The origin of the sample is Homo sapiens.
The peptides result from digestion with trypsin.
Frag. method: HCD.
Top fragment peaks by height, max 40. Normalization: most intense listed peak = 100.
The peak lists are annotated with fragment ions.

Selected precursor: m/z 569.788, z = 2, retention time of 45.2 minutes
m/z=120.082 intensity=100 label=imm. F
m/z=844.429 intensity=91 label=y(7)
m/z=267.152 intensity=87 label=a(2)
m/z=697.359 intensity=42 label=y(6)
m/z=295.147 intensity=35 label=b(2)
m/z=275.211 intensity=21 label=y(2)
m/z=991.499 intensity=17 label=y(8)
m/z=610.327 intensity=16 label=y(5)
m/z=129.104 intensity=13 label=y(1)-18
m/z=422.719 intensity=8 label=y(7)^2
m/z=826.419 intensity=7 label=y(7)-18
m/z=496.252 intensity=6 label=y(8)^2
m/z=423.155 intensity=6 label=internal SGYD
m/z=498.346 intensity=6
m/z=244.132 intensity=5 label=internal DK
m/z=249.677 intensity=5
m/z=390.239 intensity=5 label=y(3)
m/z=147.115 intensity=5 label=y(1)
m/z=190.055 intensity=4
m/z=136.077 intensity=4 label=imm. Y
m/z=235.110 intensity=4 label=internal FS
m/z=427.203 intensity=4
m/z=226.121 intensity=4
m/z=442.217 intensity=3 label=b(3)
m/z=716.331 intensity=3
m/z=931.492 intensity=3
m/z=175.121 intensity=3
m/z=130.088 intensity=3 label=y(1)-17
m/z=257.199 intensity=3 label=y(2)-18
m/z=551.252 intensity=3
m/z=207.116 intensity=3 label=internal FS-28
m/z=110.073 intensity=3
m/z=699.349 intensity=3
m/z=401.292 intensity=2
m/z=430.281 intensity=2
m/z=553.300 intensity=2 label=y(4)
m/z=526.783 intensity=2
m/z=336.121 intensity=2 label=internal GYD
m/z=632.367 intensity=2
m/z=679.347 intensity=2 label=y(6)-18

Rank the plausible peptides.
FFFSGYDKK
Est. probability: 0.99